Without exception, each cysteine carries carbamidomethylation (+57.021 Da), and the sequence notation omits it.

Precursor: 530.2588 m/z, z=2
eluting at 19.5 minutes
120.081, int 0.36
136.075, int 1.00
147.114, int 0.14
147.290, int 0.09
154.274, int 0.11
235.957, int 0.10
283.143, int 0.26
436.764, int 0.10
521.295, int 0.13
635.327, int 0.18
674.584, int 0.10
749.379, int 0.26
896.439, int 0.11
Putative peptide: YFNNSSSIK - confident
Molecular formula: C47H70N12O16
Error: -0.2 ppm
Matched intensity: 83%
Backbone bonds with an ion: 5 of 8
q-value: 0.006
Marked peaks: 120.08 is immonium F, 136.08 is immonium Y, 147.11 is y1+, 283.14 is a2+, 521.30 is y5+, 635.33 is y6+, 749.38 is y7+, 896.44 is y8+

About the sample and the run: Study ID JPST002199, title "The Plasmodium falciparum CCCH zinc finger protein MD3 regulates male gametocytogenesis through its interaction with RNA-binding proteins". Experimental condition: organism: Plasmodium falciparum. Enzyme: trypsin. Fragmentation technique: HCD.